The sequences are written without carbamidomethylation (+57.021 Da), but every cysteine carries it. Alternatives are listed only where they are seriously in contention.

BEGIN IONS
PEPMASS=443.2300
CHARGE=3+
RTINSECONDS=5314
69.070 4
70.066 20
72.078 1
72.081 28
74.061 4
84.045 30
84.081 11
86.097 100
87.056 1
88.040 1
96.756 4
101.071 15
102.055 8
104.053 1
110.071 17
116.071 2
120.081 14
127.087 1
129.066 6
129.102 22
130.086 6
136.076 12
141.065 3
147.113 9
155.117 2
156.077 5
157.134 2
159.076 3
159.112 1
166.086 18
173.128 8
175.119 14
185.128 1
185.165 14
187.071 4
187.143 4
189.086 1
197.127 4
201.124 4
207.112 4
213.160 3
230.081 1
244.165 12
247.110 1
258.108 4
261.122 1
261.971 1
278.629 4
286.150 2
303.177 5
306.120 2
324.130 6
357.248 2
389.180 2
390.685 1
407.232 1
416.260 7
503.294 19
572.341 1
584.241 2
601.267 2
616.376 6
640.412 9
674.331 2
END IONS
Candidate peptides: {"GEHPYQISLQR": 0.99}
Elemental formula: C58H90N18O18
Backbone bonds with an ion: 8 of 10
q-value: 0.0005
Ions assigned: y1 175.119 | y2 303.177 | y3 416.260 | y4 503.294 | y5 616.376 | b2 187.071 | b3 324.130 | b5 584.241 | y2-NH3 286.150 | b3-H2O 306.120 | a2 159.076 | int. IS-CO 173.128 | int. IS 201.124 | int. PY 261.122 | int. PYQ 389.180 | immonium P 70.066 | immonium E-H2O 84.045 | immonium L/I 86.097 | immonium Q 101.071 | immonium E 102.055 | immonium H 110.071 | immonium Y 136.076

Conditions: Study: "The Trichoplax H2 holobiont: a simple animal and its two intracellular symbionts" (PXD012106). This one is from Trichoplax sp. H2. Sample details: material: whole animals. The peptides result from digestion with trypsin. These are HCD spectra acquired on Q Exactive.